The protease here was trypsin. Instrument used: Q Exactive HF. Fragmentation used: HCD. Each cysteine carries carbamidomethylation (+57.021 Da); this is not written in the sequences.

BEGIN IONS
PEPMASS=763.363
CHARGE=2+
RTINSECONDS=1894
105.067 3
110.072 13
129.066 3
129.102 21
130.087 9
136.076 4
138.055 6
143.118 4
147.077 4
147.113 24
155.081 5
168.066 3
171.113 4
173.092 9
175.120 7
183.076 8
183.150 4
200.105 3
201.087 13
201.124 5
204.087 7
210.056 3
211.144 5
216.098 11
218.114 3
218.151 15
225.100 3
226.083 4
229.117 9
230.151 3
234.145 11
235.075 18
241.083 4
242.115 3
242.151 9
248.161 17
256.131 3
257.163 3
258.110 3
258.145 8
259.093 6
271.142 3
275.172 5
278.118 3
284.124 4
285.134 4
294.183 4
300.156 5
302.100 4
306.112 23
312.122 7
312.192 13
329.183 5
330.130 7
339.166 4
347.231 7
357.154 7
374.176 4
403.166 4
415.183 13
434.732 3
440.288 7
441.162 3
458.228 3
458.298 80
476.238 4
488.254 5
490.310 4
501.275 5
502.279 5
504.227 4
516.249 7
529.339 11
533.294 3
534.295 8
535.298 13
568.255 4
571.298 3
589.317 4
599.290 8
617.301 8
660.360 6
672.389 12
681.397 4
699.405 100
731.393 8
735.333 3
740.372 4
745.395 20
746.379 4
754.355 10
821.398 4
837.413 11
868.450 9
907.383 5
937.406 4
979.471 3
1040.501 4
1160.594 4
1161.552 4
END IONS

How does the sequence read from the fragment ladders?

In neutral form, the 2+ precursor at m/z 763.363 has a mass of 1524.711 Da.

y series (read from the C-terminus; start 19.018, water plus a proton):
y1 147.113: +128.095 = K
y2 218.151: +71.038 = A
y4 476.238: +258.087 = a mass that would fit E + E
y5 589.317: +113.079 = L/I
y6 660.360: +71.043 = A
y7 731.393: +71.033 = A
y8 868.450: +137.057 = H
From the final y ion to the whole peptide (MH+): 657.27 = a stretch that the mass alone does not identify

From a start of one proton (1.007), the b ions read from the N-terminal end:
b2 201.087: +200.080 = maybe A + E; order not shown
b3 330.130: +129.043 = E
b ion 937.406: +607.276 = a stretch that the mass alone does not identify

Joining the ladders at b 330.130 and y 868.450: 328.15 = a stretch that the mass alone does not identify

Result: (200.080 Da)E(328.15 Da)HAAL(258.087 Da)AK, incomplete where a mass is shown. Each L may be isoleucine.

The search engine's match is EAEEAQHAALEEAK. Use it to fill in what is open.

200.080: EA, 200.080 by calculation
328.15: EAQ, 328.138 by calculation
258.087: EE, 258.085 by calculation
The peptide's calculated mass is 1524.706 Da.

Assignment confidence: 99%
Assigned peaks: 110.072 (imm. H) | 129.102 (y1-18) | 130.087 (y1-17) | 147.113 (y1) | 173.092 (a2) | 183.076 (b2-18) | 201.087 (b2) | 201.124 (y2-17) | 218.151 (y2) | 312.122 (b3-18) | 329.183 (y3-18) | 330.130 (b3) | 434.732 (y8^2) | 441.162 (b4-18) | 458.228 (y4-18) | 476.238 (y4) | 571.298 (y5-18) | 589.317 (y5) | 660.360 (y6) | 731.393 (y7) | 754.355 (precursor-18^2) | 868.450 (y8) | 937.406 (b9) | 979.471 (y9-17)